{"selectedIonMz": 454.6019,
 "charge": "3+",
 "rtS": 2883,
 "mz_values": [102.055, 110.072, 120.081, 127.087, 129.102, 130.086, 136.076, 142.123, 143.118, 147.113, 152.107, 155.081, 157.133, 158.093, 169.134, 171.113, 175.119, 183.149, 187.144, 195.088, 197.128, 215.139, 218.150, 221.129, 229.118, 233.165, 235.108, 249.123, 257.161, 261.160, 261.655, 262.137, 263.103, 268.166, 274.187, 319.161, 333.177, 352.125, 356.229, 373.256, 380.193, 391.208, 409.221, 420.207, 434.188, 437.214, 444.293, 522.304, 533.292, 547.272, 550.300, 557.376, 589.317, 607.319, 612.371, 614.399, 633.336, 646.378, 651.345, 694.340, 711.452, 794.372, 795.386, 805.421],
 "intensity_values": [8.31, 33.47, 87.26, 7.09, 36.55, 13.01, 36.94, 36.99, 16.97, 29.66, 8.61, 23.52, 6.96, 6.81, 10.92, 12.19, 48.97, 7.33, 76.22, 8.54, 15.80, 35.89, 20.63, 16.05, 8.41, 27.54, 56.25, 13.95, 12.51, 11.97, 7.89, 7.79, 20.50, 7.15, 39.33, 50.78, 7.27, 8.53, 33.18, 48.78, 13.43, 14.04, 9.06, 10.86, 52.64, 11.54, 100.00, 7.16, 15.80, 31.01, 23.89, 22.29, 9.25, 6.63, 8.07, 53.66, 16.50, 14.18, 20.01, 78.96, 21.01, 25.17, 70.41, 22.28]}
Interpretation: LEHGLTPGLAVVR
Confidence: 99%
Mods: none; Calculated monoisotopic mass: 1360.7827 Da; Precursor error: +0.9 ppm; Intensity explained: 37%; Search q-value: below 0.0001; Observed mass: 1360.784 Da; Order taken from the database: L1-H3
Fragment ions:
102.055: imm(E)
110.072: imm(H)
158.093: y1-NH3
175.119: y1
215.139: a2
257.161: y2-NH3
268.166: int(PGL)
274.187: y2
356.229: y7++
373.256: y3
380.193: b3
409.221: a4
437.214: b4
444.293: y4
522.304: a5
550.300: b5
557.376: y5
614.399: y6
633.336: b6-H2O
651.345: b6
711.452: y7
805.421: b8

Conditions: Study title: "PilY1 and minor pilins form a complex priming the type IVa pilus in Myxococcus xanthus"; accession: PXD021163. Sample organism: Myxococcus xanthus DK 1622. The protein sample was treated with trypsin for digestion. The instrument in this experiment was Q Exactive.